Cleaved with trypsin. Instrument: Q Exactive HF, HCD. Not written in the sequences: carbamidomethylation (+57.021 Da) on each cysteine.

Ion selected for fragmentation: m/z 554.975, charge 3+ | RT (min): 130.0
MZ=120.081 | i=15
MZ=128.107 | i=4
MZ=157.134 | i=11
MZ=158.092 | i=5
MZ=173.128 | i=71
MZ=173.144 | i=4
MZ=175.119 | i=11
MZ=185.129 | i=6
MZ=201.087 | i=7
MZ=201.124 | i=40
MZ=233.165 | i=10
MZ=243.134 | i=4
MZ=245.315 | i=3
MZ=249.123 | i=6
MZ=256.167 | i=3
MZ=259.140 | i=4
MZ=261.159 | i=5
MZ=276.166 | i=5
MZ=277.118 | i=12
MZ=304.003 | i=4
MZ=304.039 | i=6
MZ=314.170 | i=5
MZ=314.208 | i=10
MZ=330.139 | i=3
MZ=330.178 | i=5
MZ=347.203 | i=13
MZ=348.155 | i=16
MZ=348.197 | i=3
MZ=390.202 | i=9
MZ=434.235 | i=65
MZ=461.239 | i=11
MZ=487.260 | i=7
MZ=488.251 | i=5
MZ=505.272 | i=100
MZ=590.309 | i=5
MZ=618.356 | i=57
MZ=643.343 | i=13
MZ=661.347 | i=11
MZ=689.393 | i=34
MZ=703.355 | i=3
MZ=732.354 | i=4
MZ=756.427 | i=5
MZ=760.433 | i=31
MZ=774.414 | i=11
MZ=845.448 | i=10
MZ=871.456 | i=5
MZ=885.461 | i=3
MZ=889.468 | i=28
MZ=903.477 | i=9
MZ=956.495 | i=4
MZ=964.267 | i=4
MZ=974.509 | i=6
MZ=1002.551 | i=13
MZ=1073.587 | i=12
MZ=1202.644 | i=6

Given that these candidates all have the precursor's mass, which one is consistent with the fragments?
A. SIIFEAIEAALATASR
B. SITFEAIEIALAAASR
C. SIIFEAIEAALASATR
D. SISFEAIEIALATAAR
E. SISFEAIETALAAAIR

SIIFEAIEAALASATR, choice C. Compare the matched b and y ions: 16 for A, 2 for B, 18 for C, 2 for D and 2 for E.

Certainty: 99%
Labelled peaks: y1 = 175.119; y2 = 276.166; y3 = 347.203; y4 = 434.235; y5 = 505.272; y6 = 618.356; y7 = 689.393; y8 = 760.433; y9 = 889.468; y10 = 1002.551; y11 = 1073.587; y12 = 1202.644; b2 = 201.124; b3 = 314.208; b5 = 590.309; b6 = 661.347; b8 = 903.477; b9 = 974.509; y1-17 = 158.092; y2-17 = 259.140; y3-17 = 330.178; y5-18 = 487.260; y5-17 = 488.251; y9-18 = 871.456; b6-18 = 643.343; b7-18 = 756.427; b8-18 = 885.461; b9-18 = 956.495; a2 = 173.128; internal AI-28 = 157.134; internal AI = 185.129; internal EA = 201.087; internal IF-28 = 233.165; internal IE = 243.134; internal FE-28 = 249.123; internal AAL = 256.167; internal IF = 261.159; internal FE = 277.118; internal EAI = 314.170; internal FEA = 348.155; internal IFE = 390.202; internal IFEA = 461.239; immonium F = 120.081